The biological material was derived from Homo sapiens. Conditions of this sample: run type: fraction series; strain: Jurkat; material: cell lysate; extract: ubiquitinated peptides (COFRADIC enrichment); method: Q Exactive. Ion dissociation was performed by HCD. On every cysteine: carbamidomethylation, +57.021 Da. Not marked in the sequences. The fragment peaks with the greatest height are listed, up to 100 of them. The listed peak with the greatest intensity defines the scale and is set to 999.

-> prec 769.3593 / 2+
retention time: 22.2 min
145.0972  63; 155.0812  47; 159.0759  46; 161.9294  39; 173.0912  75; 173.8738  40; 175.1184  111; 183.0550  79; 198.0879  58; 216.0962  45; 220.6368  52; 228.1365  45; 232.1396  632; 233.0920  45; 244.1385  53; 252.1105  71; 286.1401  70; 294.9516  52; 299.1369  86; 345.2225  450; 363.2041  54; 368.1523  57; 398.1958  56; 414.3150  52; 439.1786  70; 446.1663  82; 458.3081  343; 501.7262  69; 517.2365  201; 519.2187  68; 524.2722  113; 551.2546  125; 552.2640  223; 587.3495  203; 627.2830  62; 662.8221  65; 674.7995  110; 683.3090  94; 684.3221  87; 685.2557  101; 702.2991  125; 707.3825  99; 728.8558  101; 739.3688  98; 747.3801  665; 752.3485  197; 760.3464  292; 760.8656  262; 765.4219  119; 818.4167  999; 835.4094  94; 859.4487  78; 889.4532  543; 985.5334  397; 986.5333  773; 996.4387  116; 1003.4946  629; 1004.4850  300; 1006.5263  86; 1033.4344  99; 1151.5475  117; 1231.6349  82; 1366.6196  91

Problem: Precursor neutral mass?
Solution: Neutral mass = 2 × (m/z − 1.00728) = 1536.704 Da.

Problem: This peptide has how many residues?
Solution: The peptide is 15 residues long.

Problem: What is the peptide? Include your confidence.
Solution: ATGGTM(ox)NAACELLGR 0.99

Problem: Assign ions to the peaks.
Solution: 145.0972 [a2] | 155.0812 [b2-H2O] | 159.0759 [int TG] | 173.0912 [b2] | 175.1184 [y1] | 198.0879 [int TGG-H2O] | 216.0962 [int TGG] | 232.1396 [y2] | 345.2225 [y3] | 458.3081 [y4] | 587.3495 [y5] | 674.7995 [y13-NH3 2+] | 683.3090 [y13 2+] | 747.3801 [y6] | 760.3464 [precursor-H2O 2+] | 818.4167 [y7] | 889.4532 [y8] | 1003.4946 [y9]

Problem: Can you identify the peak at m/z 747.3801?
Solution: The peak at m/z 747.3801 is the ion y6, which here means the last 6 residues (CELLGR), charge 1+.

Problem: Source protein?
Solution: Adenine phosphoribosyltransferase (APRT, P07741), residues 131 to 145.